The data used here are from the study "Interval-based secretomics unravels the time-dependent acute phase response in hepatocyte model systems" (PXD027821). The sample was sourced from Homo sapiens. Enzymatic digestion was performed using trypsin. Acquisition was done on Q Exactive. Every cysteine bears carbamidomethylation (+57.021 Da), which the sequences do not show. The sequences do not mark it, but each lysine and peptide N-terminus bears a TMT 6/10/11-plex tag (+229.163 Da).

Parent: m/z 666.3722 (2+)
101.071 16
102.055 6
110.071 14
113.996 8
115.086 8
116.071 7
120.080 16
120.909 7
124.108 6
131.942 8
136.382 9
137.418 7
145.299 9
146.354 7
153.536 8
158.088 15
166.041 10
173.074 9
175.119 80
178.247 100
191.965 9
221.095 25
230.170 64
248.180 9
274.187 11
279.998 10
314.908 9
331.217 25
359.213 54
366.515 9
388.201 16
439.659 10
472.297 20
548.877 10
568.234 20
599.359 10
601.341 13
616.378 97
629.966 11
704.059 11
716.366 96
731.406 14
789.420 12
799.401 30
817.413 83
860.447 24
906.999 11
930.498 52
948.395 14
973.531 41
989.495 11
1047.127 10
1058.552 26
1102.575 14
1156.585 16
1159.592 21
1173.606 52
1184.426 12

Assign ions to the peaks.
imm. Q 101.071
imm. E 102.055
y1 175.119
tag ion 230.170
y2 274.187
a1 331.217
b1 359.213
b2 472.297
b3 601.341
y5 616.378
b4 716.366
y6 731.406
a5 789.420
b5-H2O 799.401
b5 817.413
y7 860.447
b6 930.498
y8 973.531
b7 1058.552

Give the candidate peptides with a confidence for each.
ELEDTLQVR
Reliability: secure, 99%

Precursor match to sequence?
The deviation from the calculated m/z of 666.3720 is +0.2 ppm.

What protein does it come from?
RB1-inducible coiled-coil protein 1 (RB1CC1, Q8TDY2), residues 990 to 998.